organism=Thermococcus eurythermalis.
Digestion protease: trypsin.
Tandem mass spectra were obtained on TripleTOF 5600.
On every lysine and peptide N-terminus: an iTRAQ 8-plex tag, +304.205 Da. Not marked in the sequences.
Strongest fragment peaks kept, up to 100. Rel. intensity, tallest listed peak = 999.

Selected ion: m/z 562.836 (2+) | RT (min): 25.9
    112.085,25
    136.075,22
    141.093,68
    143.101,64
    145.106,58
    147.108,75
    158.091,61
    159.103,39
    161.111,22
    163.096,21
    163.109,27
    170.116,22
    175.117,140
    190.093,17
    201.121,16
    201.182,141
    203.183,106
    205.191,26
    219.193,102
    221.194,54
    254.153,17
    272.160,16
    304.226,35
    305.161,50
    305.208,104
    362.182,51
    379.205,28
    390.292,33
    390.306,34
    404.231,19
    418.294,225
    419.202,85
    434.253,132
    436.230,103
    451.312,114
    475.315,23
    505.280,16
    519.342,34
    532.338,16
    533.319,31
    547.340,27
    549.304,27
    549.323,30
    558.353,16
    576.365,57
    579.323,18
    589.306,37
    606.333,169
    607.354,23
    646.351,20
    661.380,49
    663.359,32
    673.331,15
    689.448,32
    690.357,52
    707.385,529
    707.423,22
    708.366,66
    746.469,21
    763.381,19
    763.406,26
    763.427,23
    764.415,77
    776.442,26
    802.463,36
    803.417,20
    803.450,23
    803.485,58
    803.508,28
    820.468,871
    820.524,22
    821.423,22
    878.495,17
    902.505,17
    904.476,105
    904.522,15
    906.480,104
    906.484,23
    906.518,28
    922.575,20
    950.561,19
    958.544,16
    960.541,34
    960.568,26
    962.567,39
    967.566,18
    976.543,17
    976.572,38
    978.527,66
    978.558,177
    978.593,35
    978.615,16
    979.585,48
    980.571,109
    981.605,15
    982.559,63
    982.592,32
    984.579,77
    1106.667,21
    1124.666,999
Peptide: ITGLGGFR (secure)
Mods: only the fixed ones
Chemical formula: C44[13C]7H85N14[15N]O13
Monoisotopic mass: 1123.6656 Da
Bonds covered: 7 of 7
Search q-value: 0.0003
Source protein: Transcription termination factor FttA (fttA, A0A097QTR8)
Organism: Thermococcus eurythermalis
Measured neutral mass: 1123.657 Da
Order not shown by the fragments: none
Peak assignments: 112.085 is imm(R-NH3) | 158.091 is y1-NH3 | 175.117 is y1 | 272.160 is TGL internal | 305.161 is y2-NH3 | 362.182 is y3-NH3 | 379.205 is y3 | 390.306 is a1 | 418.294 is b1 | 419.202 is y4-NH3 | 436.230 is y4 | 519.342 is b2 | 549.323 is y5 | 558.353 is b3-H2O | 576.365 is b3 | 589.306 is y6-NH3 | 606.333 is y6 | 689.448 is b4 | 690.357 is y7-NH3 | 707.385 is y7 | 746.469 is b5 | 803.485 is b6 | 950.561 is b7 | 1124.666 is p